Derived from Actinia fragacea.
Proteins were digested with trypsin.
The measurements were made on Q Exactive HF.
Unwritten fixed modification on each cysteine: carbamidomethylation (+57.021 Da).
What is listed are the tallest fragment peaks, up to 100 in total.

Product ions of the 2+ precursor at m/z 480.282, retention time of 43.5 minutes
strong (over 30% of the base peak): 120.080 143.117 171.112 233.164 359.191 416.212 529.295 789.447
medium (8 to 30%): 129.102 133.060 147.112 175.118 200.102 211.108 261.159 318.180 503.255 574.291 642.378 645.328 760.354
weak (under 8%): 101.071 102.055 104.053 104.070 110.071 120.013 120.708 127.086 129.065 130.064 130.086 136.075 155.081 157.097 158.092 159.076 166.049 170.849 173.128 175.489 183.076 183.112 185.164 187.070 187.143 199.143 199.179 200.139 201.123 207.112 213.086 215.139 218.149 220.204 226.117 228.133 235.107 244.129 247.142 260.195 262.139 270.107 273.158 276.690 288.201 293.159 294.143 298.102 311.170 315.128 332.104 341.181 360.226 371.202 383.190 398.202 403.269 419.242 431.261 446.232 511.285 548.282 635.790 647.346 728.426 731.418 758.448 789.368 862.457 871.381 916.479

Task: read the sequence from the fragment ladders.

Precursor at m/z 480.282 and 2+, hence neutral mass 958.549 Da.

y series from the C-terminal end, starting value H2O + H+ (19.018):
y1 147.112: +128.094 = K
y2 262.139: +115.027 = D
y3 359.191: +97.052 = P
y4 416.212: +57.021 = G
y5 529.295: +113.083 = L/I
y6 642.378: +113.083 = L/I
y7 789.447: +147.069 = F
Interval from the last y ion to the full peptide (MH+): 170.11 = possibly A + V, or G + L/I

Here is the b series, read from the N-terminus and starting from a proton (1.007):
b2 171.112: +170.105 = possibly A + V, or G + L/I
b3 318.180: +147.068 = F
b4 431.261: +113.081 = L/I

Sequence with mass gaps: [gap 170.105]FLLGPDK. Leu and Ile weigh the same, so both are written L.

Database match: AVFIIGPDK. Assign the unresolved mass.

AV weighs 170.106, for the gap of 170.105.
Whole peptide: calculated 958.549 Da, measured 958.549.

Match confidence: 99%
Interpreted peaks: 147.112 -> y1, 262.139 -> y2, 359.191 -> y3, 416.212 -> y4, 529.295 -> y5, 642.378 -> y6, 789.447 -> y7, 171.112 -> b2, 318.180 -> b3, 431.261 -> b4, 129.102 -> y1-H2O, 130.086 -> y1-NH3, 244.129 -> y2-H2O, 341.181 -> y3-H2O, 398.202 -> y4-H2O, 511.285 -> y5-H2O, 143.117 -> a2, 403.269 -> a4, 127.086 -> int. GP-CO, 155.081 -> int. GP, 213.086 -> int. PD, 233.164 -> int. FI-CO, 247.142 -> int. VF, 261.159 -> int. FI, 270.107 -> int. GPD, 360.226 -> int. VFI, 383.190 -> int. IGPD, 120.080 -> imm F